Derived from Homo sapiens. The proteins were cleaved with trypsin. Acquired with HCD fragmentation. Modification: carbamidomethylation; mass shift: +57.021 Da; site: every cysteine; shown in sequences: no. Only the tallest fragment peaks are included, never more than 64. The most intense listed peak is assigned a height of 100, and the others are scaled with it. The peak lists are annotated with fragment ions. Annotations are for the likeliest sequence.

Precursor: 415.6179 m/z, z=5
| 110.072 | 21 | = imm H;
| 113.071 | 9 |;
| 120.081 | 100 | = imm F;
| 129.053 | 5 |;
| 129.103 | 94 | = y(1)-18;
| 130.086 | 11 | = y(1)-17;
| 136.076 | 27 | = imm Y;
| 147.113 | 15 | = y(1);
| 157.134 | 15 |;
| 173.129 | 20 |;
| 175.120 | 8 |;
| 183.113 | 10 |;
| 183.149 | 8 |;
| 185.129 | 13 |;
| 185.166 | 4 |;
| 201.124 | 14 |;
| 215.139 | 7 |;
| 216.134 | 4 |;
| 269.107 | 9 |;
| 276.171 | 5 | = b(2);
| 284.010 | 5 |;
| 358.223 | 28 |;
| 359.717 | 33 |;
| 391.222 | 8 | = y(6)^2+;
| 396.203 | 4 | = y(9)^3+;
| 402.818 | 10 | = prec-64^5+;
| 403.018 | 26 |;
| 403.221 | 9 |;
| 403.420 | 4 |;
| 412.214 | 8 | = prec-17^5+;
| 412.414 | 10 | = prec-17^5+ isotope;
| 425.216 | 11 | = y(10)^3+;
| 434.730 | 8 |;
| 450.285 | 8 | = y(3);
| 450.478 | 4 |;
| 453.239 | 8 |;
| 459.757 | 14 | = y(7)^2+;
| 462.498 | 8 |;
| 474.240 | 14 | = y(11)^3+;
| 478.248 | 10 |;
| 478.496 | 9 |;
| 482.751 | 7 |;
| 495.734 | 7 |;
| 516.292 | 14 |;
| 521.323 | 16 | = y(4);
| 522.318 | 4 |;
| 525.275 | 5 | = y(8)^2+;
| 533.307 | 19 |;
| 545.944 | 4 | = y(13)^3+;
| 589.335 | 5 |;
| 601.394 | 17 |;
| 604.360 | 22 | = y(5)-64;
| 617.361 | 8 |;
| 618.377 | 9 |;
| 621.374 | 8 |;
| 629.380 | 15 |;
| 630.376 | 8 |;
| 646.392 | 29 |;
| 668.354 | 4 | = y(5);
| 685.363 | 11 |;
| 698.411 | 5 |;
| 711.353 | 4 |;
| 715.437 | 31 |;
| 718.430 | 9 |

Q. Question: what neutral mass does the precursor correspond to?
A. 2073.053 Da, from (m/z − 1.00728) × 5.

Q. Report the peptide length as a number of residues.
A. 16 residues in total.

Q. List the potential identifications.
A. FKYSKFSHMHLM(+15.99)AFRK
Reliability: very strong, 99%
Runners-up: none in contention

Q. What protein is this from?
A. S-adenosylmethionine sensor upstream of mTORC1 (SAMTOR, Q1RMZ1), residues 305 to 320.